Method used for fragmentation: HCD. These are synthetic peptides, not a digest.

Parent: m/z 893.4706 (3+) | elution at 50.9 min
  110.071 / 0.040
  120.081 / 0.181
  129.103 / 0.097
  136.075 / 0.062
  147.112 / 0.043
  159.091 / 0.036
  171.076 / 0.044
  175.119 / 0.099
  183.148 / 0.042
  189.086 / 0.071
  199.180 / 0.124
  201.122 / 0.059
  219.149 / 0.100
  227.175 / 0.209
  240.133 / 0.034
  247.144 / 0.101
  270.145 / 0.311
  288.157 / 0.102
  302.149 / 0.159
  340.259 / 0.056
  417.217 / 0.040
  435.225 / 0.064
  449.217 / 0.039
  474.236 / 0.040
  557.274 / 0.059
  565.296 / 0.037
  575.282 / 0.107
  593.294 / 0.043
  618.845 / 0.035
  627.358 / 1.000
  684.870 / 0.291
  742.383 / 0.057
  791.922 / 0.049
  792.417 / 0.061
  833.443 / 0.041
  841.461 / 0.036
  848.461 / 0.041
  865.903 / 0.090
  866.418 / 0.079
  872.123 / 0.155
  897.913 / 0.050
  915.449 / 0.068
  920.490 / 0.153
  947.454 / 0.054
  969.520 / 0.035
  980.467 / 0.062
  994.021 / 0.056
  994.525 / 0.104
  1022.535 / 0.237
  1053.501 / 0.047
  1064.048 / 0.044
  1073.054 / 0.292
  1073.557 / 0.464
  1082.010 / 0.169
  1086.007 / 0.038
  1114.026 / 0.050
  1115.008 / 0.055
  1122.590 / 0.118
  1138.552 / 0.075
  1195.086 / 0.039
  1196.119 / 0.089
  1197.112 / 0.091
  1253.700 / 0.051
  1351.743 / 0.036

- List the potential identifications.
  {"TSVFVTGFGSIVDDGPIQNTLRQAR": "very high, 99%"}

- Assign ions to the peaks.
    175.12 y1
  1253.70 y11
  627.36 y11^2
  684.87 y12^2
  742.38 y13^2
  791.92 y14^2
  848.46 y15^2
  920.49 y17^2
  994.02 y18^2
  1022.54 y19^2
  1073.05 y20^2
  1122.59 y21^2
  1196.12 y22^2
  189.09 b2
  288.16 b3
  435.23 b4
  841.46 y7-NH3
  969.52 y8-NH3
  618.85 y11-NH3^2
  1064.05 y20-H2O^2
  171.08 b2-H2O
  270.15 b3-H2O
  417.22 b4-H2O
  201.12 internal VT
  219.15 internal VF-CO
  247.14 internal VF
  120.08 F immonium
  792.42 y14^2 13C
  994.53 y18^2 13C
  1073.56 y20^2 13C